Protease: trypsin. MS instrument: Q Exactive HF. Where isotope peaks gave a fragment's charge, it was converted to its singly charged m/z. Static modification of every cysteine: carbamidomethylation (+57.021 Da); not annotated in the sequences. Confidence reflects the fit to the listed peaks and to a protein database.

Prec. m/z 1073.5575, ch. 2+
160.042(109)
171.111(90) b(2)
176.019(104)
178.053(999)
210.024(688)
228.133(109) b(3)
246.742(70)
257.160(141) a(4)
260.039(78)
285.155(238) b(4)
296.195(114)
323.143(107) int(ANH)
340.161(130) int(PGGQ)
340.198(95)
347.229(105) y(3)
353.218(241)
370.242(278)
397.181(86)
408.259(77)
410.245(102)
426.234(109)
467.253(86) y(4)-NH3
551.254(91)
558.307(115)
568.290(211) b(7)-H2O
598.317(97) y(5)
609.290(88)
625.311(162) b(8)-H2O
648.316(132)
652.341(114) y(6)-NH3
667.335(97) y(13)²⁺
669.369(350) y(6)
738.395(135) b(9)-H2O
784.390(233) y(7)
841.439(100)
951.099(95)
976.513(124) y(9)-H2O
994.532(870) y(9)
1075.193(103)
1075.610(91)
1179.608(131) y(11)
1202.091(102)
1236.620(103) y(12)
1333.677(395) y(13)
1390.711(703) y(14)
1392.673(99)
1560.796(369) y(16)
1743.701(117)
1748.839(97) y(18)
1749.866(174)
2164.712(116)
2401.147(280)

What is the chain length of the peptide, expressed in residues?
Number of residues: 23.

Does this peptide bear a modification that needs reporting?
The answer is no.

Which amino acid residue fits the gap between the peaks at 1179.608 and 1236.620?
Gap of 57.012 observed, consistent with residue mass 57.021 for glycine (G).

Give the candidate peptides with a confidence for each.
GLGGIGMGLGPGGQPIDANHLSK
ID confidence: 99%
Close rivals: none

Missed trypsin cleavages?
Zero.

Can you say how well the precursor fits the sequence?
The computed m/z is 1073.5573; the error is therefore +0.2 ppm.

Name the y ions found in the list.
y3, y5, y6, y7, y9, y11, y12, y13, y14, y16 and y18.

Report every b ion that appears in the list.
b2, b3 and b4.